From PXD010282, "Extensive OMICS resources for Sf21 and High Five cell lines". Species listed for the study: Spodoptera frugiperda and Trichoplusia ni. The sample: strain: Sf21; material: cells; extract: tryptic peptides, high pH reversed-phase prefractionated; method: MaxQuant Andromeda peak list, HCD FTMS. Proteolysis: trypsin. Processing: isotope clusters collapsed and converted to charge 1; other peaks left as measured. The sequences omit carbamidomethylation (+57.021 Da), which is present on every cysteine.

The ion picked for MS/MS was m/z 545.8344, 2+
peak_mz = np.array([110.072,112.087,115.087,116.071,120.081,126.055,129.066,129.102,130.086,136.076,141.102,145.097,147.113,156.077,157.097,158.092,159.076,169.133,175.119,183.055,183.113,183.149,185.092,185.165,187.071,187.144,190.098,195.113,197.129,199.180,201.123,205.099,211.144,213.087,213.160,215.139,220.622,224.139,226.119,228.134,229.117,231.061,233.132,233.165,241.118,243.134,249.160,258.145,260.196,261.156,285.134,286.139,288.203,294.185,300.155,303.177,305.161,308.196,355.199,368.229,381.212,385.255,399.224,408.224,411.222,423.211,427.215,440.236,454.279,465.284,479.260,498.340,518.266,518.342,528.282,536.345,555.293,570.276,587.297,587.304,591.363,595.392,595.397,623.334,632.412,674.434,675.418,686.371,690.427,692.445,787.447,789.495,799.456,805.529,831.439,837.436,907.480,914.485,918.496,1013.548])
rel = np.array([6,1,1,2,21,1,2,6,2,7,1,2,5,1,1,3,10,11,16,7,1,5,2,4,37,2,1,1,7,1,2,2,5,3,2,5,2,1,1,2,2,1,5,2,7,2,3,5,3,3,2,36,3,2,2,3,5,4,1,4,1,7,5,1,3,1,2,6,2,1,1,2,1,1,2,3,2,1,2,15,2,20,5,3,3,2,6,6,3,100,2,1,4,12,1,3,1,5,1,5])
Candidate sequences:
1) DAVLPPLPLR, 99%
Modifications: none; Formula: C51H87N13O13; Calculated monoisotopic mass: 1089.6546 Da; Precursor mass error: -0.4 ppm; Matched intensity: 54%; Cleavages seen: 8 of 9; Measured neutral mass: 1089.654 Da; Order taken from the database: D1-A2
Explained peaks: 112.09 [R-NH3 immonium], 158.09 [y1-NH3], 159.08 [a2], 175.12 [y1], 183.15 [LP-CO internal], 185.17 [VL-CO internal], 187.07 [b2], 195.11 [PP internal], 211.14 [LP internal], 213.16 [VL internal], 258.15 [a3], 286.14 [b3], 288.20 [y2], 308.20 [LPP internal], 368.23 [y3-NH3], 381.21 [b4-H2O], 385.26 [y3], 399.22 [b4], 498.34 [y4], 595.39 [y5], 675.42 [y6-NH3], 692.45 [y6], 805.53 [y7]